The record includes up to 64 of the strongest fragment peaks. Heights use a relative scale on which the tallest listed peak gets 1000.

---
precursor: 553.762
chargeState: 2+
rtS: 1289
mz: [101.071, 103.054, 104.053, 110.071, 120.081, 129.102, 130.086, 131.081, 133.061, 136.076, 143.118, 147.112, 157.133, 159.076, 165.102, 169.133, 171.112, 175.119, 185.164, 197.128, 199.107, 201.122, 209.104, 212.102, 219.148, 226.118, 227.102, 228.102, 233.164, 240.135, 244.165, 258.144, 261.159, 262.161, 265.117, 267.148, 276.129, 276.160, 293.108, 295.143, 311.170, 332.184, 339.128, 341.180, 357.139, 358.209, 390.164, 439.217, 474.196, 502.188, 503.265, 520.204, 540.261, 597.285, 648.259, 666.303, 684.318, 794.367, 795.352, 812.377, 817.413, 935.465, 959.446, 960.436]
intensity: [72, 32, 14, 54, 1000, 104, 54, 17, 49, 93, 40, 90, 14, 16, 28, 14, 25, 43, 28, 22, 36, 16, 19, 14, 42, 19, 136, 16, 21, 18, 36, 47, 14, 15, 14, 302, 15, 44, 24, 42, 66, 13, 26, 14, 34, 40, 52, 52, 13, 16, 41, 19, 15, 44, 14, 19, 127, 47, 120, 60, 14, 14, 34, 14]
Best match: FFQSGTYEK
Probability: 0.99
Next best: n/a
Formula: C52H71N11O16
Share of listed intensity explained: 66%
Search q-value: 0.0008
Assignments: 147.11 (y_1); 439.22 (y_3); 540.26 (y_4); 597.29 (y_5); 684.32 (y_6); 812.38 (y_7); 959.45 (y_8); 295.14 (b_2); 129.10 (y_1-H2O); 130.09 (y_1-NH3); 258.14 (y_2-H2O); 666.30 (y_6-H2O); 794.37 (y_7-H2O); 795.35 (y_7-NH3); 267.15 (a_2); 131.08 (internal-GT-CO); 159.08 (internal-GT); 265.12 (internal-TY); 101.07 (Q immonium); 120.08 (F immonium); 136.08 (Y immonium)

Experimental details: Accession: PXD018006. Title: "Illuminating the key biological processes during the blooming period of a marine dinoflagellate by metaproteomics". Sample organism: Prorocentrum donghaiense. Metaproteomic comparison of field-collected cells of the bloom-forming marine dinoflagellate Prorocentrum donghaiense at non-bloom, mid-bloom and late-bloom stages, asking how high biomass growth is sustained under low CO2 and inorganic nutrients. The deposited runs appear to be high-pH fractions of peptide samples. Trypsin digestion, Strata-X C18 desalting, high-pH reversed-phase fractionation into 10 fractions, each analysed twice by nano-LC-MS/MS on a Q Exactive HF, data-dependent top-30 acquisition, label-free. The sample: material: cells (field phytoplankton); setting: coastal sea, dinoflagellate bloom area; extract: tryptic peptides, high-pH reversed-phase fraction. Enzyme used for proteolysis: trypsin. Acquisition: HCD on Q Exactive HF.